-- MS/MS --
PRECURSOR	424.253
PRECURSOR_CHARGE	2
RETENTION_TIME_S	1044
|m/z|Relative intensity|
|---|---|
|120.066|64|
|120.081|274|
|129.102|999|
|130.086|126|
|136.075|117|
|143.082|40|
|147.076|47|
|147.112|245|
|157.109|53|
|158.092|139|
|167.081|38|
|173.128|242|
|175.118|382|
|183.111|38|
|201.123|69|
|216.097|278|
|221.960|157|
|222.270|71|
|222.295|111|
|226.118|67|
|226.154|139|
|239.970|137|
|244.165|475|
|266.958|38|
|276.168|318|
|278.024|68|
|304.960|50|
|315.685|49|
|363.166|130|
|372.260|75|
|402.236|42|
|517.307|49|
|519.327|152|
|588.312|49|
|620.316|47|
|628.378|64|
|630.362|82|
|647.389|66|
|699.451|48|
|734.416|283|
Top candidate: LSQFKPK - 95%
Mods: none
Calculated mass: 846.4963 Da
Matched intensity: 58%
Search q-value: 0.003
Protein match: Gem-associated protein 5 (Gemin5, Q8BX17)
Organism: Mus musculus
Fragment assignments:
y1-18 129.102
y2 244.165
y6 734.416
F immonium 120.081
y1 147.112
a2 173.128
y4 519.327
y2-18 226.154
internal SQF 363.166
y1-17 130.086
y5-17 630.362
y3 372.260
b2 201.123
y5 647.389
y5-17^2+ 315.685
b2-18 183.111

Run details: The sample was prepared from Mus musculus. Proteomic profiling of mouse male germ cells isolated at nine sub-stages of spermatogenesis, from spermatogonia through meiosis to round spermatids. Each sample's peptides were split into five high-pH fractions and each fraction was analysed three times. Sample conditions: material: male germ cells; fraction: fraction 5. Peptides were generated by digestion with trypsin. The instrument in this experiment was Q Exactive HF; ions were fragmented by HCD.